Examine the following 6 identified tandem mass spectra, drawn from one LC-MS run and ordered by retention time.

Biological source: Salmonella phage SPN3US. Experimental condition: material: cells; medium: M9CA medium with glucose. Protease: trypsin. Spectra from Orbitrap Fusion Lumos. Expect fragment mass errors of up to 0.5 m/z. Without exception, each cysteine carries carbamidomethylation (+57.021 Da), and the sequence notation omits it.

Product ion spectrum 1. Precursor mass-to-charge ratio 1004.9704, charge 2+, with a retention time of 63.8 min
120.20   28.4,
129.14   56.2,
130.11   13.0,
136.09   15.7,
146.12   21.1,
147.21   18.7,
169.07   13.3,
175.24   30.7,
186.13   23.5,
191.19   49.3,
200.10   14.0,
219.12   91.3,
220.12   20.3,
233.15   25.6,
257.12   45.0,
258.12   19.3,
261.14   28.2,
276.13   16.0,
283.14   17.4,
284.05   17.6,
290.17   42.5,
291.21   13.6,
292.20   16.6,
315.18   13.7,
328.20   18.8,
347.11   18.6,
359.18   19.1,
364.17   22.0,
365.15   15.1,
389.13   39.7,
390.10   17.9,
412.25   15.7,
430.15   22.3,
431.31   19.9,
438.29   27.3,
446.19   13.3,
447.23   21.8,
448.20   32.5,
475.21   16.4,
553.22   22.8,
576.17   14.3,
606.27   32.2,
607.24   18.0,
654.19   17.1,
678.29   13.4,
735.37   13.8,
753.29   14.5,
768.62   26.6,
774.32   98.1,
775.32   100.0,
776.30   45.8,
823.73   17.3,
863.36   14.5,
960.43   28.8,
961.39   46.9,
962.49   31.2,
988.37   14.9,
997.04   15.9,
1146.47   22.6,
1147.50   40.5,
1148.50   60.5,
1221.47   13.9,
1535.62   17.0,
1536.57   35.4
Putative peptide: AFAGQPYQGEWPAGTCIR
Match confidence: confident, 99%
Peak identities:
120.20 immonium F
136.09 immonium Y
175.24 y1+
191.19 a2+
219.12 b2+
290.17 b3+
347.11 b4+
430.15 y3-H2O+
447.23 a5+
448.20 y3+
475.21 b5+
606.27 y5+
735.37 b7+
774.32 y7+
863.36 b8+
960.43 y8+
1146.47 y10+

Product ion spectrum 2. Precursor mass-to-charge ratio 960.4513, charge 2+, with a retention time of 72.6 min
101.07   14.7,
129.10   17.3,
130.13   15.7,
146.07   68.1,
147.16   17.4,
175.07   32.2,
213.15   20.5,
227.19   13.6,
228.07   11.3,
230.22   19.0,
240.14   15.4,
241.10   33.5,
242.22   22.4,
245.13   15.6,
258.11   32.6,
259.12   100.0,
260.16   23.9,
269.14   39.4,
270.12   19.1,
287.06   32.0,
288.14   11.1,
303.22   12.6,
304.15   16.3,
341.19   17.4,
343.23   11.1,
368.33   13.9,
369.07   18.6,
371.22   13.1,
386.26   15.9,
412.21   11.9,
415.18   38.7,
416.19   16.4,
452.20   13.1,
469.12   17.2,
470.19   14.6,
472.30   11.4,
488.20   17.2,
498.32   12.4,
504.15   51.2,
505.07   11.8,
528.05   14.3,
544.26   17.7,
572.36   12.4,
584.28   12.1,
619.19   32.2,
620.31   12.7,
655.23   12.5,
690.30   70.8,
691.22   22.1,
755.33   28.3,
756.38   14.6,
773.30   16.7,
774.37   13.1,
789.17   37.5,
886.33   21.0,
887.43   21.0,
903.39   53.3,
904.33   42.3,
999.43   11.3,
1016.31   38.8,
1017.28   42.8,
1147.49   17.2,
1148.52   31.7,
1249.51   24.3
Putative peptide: (+42.01)-MIQEQTMLNVADNSGAR
Match confidence: confident, 99%
Peak identities:
146.07 a1+
175.07 y1+
259.12 a2+
269.14 b2-H2O+
287.06 b2+
303.22 y3+
415.18 b3+
452.20 y9++
504.15 y5+
505.07 y5+ isotope
544.26 b4+
619.19 y6+
620.31 y6+ isotope
655.23 b5-NH3+
690.30 y7+
691.22 y7+ isotope
755.33 b6-H2O+
756.38 b6-H2O+ isotope
773.30 b6+
789.17 y8+
886.33 b7-H2O+ or y9-NH3+
903.39 y9+
999.43 b8-H2O+ or y10-NH3+
1016.31 y10+
1017.28 b8+
1147.49 y11+

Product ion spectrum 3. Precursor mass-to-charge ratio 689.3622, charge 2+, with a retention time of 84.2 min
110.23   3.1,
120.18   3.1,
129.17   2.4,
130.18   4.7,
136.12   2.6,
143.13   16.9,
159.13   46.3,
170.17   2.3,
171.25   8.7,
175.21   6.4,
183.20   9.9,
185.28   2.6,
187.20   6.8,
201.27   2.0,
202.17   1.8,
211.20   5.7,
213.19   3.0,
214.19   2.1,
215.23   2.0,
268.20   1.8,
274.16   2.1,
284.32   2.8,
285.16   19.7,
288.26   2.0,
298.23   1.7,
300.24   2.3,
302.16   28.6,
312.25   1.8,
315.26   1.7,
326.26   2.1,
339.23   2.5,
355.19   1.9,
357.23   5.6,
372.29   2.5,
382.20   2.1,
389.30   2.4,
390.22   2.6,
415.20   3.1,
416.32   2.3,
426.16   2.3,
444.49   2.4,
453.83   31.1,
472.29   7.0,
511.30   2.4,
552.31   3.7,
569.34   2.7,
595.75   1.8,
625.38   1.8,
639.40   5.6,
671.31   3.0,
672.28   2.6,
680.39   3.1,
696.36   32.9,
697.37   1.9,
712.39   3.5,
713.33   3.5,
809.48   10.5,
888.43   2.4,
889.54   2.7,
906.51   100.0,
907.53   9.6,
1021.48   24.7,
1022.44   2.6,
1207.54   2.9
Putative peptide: GLWDPIGSYTIR
Match confidence: confident, 99%
Peak identities:
136.12 immonium Y
143.13 a2+
159.13 immonium W
171.25 b2+
175.21 y1+
288.26 y2+
339.23 b3-H2O+
357.23 b3+
372.29 y3-NH3+
389.30 y3+
453.83 y8++
472.29 b4+
511.30 y9++
552.31 y4+
569.34 b5+
639.40 y5+
680.39 prec-H2O++
696.36 y6+
697.37 y6+ isotope
809.48 y7+
888.43 y8-H2O+
889.54 y8-NH3+
906.51 y8+
907.53 y8+ isotope
1021.48 y9+
1022.44 y9+ isotope
1207.54 y10+

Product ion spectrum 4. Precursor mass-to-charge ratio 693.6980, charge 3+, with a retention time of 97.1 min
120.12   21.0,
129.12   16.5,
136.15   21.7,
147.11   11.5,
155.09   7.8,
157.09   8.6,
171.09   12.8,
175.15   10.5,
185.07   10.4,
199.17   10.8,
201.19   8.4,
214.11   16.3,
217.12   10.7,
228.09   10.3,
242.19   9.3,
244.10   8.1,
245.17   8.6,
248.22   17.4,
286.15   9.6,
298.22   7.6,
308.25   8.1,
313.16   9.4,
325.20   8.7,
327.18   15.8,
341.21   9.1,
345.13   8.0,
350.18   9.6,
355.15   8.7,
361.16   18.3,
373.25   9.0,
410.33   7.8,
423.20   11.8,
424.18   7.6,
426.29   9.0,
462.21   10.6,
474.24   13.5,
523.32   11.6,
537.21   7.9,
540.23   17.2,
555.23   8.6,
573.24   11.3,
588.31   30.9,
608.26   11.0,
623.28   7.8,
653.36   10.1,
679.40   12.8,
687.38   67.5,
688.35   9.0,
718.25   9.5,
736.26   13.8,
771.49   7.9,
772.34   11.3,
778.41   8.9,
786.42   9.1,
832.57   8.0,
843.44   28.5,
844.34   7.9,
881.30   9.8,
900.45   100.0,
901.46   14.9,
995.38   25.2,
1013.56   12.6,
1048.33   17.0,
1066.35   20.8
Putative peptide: GPMSSLYGSDALGGVVNIITK
Match confidence: confident, 99%
Peak identities:
136.15 immonium Y
147.11 y1+
155.09 b2+
248.22 y2+
286.15 b3+
345.13 a4+
361.16 y3+
474.24 y4+
555.23 b6-H2O+
573.24 b6+
588.31 y5+
687.38 y6+
688.35 y6+ isotope
718.25 b7-H2O+
736.26 b7+
786.42 y7+
843.44 y8+
844.34 y8+ isotope
900.45 y9+
901.46 y9+ isotope
995.38 b10+
1013.56 y10+
1048.33 b11-H2O+
1066.35 b11+

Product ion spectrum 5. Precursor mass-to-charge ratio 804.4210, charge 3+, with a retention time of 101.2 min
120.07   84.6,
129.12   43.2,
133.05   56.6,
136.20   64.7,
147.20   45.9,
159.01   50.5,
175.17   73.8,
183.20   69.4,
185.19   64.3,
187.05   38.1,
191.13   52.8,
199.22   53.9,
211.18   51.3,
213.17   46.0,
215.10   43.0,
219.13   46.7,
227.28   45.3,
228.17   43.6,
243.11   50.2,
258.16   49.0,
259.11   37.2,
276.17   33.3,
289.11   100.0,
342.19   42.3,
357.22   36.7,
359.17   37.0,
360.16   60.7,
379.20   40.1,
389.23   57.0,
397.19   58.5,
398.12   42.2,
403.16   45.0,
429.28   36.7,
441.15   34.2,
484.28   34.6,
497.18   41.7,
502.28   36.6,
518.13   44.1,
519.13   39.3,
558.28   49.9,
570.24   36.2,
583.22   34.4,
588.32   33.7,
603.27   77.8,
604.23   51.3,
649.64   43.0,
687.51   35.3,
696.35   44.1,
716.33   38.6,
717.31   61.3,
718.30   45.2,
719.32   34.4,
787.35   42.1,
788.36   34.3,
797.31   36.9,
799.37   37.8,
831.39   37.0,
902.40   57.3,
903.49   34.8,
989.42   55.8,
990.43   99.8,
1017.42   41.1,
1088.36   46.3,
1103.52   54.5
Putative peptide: LLEQPAYADLPIADALNAELDR
Match confidence: fairly confident, 90%
Peak identities:
136.20 immonium Y
175.17 y1+
199.22 a2+
227.28 b2+
403.16 y3+
484.28 b4+
603.27 y5+
649.64 y12++
717.31 y6+
799.37 y15++

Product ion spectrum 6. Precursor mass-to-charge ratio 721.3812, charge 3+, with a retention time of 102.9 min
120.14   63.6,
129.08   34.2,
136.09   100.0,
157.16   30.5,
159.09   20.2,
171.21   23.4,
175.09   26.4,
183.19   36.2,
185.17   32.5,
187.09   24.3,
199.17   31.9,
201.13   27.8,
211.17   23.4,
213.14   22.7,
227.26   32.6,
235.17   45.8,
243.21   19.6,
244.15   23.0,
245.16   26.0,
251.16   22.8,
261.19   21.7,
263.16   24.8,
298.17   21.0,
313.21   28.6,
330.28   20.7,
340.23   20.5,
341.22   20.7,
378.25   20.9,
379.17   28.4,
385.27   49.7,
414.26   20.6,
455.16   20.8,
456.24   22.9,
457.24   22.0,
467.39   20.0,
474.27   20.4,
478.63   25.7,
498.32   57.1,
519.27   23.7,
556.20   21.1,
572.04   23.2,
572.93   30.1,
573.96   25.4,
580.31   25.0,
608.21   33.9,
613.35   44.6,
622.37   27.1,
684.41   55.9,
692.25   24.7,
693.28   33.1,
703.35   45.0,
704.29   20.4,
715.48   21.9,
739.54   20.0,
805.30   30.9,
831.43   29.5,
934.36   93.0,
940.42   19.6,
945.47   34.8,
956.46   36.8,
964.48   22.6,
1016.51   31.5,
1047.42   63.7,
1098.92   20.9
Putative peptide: (-17.03)-QVQHSELELVANFADIPLR
Match confidence: confident, 99%
Peak identities:
120.14 immonium F
157.16 y1-H2O+
175.09 y1+
183.19 a2+
211.17 b2+
385.27 y3+
498.32 y4+
613.35 y5+
684.41 y6+
692.25 b6+
715.48 prec-H2O+++
805.30 b7+
831.43 y7+
934.36 b8+
945.47 y8+
1016.51 y9+
1047.42 b9+